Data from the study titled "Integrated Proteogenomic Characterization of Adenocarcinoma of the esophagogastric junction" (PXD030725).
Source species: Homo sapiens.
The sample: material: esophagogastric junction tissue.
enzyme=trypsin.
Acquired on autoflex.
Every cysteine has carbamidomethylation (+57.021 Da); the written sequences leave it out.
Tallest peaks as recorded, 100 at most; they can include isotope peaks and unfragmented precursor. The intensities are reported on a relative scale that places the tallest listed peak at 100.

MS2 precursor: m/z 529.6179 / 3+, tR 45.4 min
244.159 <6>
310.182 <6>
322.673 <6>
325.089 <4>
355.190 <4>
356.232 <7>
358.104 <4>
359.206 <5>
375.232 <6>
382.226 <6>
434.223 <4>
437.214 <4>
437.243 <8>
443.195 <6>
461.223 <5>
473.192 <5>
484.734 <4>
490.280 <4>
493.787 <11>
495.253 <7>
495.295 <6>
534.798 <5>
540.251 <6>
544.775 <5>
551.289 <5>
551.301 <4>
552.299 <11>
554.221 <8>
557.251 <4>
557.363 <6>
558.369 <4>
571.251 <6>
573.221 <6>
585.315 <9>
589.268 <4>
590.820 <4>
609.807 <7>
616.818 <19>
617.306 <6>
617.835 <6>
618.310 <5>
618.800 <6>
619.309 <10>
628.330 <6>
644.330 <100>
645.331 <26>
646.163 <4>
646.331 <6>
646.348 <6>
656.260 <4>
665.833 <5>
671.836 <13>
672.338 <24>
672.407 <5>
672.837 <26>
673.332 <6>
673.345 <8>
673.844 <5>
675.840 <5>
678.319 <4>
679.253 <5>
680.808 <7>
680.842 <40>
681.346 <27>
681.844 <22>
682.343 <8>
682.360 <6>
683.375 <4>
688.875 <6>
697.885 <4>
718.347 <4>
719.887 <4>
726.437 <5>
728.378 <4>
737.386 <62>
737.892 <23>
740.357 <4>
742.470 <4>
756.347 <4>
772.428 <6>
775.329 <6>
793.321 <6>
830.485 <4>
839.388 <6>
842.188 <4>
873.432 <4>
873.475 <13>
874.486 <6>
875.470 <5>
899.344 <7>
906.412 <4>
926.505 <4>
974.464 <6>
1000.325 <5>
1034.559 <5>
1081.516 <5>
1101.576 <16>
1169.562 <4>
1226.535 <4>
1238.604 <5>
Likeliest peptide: LLQMDLTKPGDISR
Conf.: firm
Mods: none
Molecular formula: C68H119N19O22S
Mass error: -11.3 ppm
Bonds covered: 9 of 13
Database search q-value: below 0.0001
Organism: Homo sapiens
Matched peaks: y3 (375.232) | y6 (644.330) | y6^2+ (322.673) | y7 (772.428) | y8 (873.475) | y8^2+ (437.243) | y9^2+ (493.787) | y10 (1101.576) | y10^2+ (551.301) | y11^2+ (616.818) | y12^2+ (680.842) | y13^2+ (737.386) | y12-H2O^2+ (671.836) | y12-NH3^2+ (672.338) | y13-H2O^2+ (728.378) | b8-NH3 (926.505) | y6 isotope (645.331) | y6 2nd isotope (646.331) | y12-NH3^2+ isotope (672.837) | y12-NH3^2+ 2nd isotope (673.332) | y12-NH3^2+ 2nd isotope (673.345) | y12-NH3^2+ 3rd isotope (673.844) | y12^2+ isotope (681.346) | y12^2+ 2nd isotope (681.844) | y12^2+ 3rd isotope (682.343) | y13^2+ isotope (737.892) | y8 isotope (874.486)